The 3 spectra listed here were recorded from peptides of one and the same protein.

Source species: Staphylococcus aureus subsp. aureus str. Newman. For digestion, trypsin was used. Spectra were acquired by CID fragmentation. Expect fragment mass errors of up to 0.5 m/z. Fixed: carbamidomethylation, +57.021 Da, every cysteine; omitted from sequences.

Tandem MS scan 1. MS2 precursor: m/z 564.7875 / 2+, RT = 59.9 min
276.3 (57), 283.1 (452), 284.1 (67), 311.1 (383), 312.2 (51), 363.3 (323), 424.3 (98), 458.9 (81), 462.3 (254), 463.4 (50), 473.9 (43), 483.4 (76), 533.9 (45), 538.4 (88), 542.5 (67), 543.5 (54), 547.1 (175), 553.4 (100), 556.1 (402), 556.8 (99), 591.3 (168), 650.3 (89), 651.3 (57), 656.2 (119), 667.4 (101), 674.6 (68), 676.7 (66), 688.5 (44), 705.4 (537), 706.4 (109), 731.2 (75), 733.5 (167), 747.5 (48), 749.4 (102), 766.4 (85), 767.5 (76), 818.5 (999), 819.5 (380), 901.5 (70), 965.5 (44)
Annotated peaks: 276.3 y2; 363.3 y3; 462.3 y4; 591.3 y5; 705.4 y6; 818.5 y7; 965.5 y8; 483.4 y8(2+); 311.1 b2; 424.3 b3; 667.4 b5; 766.4 b6; 688.5 y6-NH3; 650.3 b5-NH3; 749.4 b6-NH3; 283.1 a2; 556.1 prec-H2O(2+); 463.4 y4+i; 706.4 y6+i; 819.5 y7+i
What it could be:
1) YFLNEVSTR: very high, 99%

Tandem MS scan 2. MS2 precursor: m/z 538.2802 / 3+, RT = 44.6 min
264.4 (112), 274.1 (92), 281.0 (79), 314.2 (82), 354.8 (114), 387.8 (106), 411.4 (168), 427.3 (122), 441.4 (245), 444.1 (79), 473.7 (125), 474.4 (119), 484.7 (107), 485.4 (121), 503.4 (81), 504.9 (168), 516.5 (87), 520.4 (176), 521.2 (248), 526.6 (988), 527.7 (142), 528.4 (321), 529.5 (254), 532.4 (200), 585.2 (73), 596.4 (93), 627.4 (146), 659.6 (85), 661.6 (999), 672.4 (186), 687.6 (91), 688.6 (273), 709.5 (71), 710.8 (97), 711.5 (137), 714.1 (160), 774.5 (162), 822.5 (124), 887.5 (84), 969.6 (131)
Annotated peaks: 427.3 y3; 528.4 y4; 774.5 y6; 387.8 y6(2+); 887.5 y7; 444.1 y7(2+); 661.6 y11(2+); 274.1 b2-H2O; 709.5 b6-NH3; 354.8 b6-H2O(2+); 411.4 b7-H2O(2+); 585.2 b10-H2O(2+); 314.2 b5(2+) or y5(2+); 627.4 y5 or b5; 532.4 prec-H2O(3+)
What it could be:
1) QYPHTVLFVTHDR: very high, 99%

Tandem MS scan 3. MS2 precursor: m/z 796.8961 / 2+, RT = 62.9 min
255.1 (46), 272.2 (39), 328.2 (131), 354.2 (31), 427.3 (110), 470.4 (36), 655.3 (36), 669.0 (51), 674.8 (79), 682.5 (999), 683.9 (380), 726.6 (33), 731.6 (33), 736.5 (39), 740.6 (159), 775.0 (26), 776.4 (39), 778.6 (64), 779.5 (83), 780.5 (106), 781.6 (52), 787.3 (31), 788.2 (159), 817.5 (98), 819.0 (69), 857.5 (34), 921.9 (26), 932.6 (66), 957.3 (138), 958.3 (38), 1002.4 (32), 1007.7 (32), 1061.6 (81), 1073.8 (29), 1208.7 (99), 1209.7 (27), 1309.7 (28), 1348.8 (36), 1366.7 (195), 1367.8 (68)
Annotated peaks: 817.5 y6; 932.6 y7; 1061.6 y8; 1208.7 y9; 1309.7 y10; 655.3 y10(2+); 1366.7 y11; 683.9 y11(2+); 740.6 y12(2+); 776.4 b7; 1348.8 y11-H2O; 788.2 prec-H2O(2+); 1209.7 y9+i; 1367.8 y11+i
What it could be:
1) IIGTFEDYESYKK: very high, 99%

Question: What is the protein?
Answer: ABC transporter, ATP-binding protein (NWMN_0688, A0A0H3K7H8).

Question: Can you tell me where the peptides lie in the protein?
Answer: QYPHTVLFVTHDR (204-216), YFLNEVSTR (217-225), IIGTFEDYESYKK (520-532).

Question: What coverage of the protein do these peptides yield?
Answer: 35 of 627 residues (6%).